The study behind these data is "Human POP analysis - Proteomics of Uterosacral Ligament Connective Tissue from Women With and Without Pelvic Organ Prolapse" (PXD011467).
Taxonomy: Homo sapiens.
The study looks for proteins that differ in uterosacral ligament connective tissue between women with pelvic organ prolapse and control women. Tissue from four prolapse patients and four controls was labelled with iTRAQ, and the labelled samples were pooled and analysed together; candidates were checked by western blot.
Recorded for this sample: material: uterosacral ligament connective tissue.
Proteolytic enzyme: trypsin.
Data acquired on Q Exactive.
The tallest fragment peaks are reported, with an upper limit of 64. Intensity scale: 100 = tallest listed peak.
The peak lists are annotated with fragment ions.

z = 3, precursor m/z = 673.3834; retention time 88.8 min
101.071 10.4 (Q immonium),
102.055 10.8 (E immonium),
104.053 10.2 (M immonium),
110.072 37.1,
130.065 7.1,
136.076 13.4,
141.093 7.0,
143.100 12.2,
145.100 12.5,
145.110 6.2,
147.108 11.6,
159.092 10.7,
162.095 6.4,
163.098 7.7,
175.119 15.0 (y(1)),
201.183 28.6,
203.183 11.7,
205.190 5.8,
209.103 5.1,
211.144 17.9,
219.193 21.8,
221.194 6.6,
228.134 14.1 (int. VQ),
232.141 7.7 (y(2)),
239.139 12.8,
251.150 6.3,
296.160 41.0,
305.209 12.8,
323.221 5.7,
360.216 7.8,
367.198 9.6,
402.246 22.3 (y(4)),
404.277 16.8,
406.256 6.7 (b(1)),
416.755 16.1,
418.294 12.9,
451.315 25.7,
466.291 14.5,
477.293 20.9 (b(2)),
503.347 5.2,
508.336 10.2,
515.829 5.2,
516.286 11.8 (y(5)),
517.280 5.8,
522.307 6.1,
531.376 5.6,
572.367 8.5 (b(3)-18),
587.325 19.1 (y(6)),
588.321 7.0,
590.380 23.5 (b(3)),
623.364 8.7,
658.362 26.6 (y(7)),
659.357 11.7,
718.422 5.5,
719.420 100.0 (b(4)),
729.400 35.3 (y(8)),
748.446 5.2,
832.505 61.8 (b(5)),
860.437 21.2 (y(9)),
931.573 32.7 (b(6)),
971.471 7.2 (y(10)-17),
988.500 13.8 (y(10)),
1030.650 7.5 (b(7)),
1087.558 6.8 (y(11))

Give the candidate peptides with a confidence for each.
  [iTRAQ8plex]-TAIEIVVQMAAANGIGR | near certain, 99%

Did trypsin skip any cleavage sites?
None present.

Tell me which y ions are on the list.
y1, y2, y4, y5, y6, y7, y8, y9, y10 and y11.

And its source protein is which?
Phosphoglucomutase-like protein 5 (PGM5, Q15124), residues 74 to 90.